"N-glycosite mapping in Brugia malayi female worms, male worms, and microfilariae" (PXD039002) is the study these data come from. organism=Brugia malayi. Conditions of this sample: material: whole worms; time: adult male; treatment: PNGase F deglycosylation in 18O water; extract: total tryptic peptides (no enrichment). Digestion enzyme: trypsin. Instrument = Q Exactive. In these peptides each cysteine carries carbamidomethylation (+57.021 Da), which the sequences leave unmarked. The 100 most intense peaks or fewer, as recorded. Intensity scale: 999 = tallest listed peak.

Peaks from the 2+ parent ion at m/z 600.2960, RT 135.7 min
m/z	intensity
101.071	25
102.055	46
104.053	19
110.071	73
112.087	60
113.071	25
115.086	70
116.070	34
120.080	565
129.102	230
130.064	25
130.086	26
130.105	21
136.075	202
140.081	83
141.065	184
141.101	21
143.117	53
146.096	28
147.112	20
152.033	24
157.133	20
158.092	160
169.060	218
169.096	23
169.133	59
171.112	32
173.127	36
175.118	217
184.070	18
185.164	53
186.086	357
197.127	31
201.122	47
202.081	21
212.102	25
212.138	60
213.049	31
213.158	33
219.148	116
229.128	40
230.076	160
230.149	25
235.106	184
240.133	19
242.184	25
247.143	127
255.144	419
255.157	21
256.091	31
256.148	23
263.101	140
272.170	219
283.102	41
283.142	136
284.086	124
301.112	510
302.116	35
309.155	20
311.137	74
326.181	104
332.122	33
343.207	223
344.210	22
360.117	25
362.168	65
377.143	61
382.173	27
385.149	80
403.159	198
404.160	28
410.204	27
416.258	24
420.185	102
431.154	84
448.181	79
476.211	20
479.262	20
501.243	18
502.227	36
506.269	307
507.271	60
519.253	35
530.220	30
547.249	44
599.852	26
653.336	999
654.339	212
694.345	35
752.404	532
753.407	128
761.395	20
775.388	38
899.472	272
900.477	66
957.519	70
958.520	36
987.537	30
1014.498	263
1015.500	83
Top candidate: ANDFVFYAPR (prob. 0.99)
Molecular formula: C57H78N14O15; Calculated mass: 1198.5771 Da; Precursor error: +0.3 ppm; Bond coverage: 8 of 9; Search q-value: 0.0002; Protein's organism: Brugia malayi; Order not shown by the fragments: A1-N2
Fragment matches:
653.336,y5
120.080,F immonium
752.404,y6
301.112,b3
255.144,y2-NH3
186.086,b2
506.269,y4
899.472,y7
1014.498,y8
343.207,y3
272.170,y2
169.060,b2-NH3
175.118,y1
654.339,y5 isotope
136.075,Y immonium
235.106,int YA
158.092,a2
230.076,int ND
263.101,int DF
283.142,int FY-CO
753.407,y6 isotope
247.143,int FV
284.086,b3-NH3
219.148,int FV-CO
326.181,y3-NH3
420.185,a4
431.154,b4-NH3
1015.500,y8 isotope
448.181,b4
311.137,int FY
900.477,y7 isotope
362.168,int DFV
377.143,int NDF
507.271,y4 isotope
112.087,R-NH3 immonium
547.249,b5
283.102,b3-H2O
519.253,a5
302.116,b3 isotope
530.220,b5-NH3
410.204,int VFY
382.173,int FYA
169.096,int AP
256.148,y2-NH3 isotope
344.210,y3 isotope
202.081,int ND-CO
141.101,int AP-CO
476.211,int NDFV